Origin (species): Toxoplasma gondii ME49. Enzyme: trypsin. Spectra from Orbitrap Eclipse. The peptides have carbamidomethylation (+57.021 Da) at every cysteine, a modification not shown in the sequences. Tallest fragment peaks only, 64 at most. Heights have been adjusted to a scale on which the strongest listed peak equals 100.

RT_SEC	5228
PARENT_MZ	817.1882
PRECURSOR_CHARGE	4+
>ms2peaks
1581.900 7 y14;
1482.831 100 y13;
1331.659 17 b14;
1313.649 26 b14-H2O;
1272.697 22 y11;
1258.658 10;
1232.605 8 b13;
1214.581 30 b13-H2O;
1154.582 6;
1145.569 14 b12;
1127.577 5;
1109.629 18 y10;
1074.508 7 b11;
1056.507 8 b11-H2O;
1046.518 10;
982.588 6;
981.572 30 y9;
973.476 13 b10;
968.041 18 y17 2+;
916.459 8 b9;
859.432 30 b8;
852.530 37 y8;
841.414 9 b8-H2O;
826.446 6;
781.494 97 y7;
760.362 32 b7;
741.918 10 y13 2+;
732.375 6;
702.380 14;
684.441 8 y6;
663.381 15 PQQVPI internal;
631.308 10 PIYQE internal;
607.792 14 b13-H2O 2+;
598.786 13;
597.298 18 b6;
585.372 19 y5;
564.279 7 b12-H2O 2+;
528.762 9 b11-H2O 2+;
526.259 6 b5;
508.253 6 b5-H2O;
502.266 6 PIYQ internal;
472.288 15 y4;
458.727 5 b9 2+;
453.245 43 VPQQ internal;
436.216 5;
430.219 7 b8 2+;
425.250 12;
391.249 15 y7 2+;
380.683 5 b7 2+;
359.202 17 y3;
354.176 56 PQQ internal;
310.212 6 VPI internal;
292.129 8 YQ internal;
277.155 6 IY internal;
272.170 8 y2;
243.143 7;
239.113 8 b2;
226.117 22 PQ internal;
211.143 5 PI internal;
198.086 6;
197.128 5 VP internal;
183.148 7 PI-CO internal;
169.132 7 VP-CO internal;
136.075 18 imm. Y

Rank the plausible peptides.
#1 THTSVAYVGGTASVPQQVPIYQEAPVILSPR (0.99)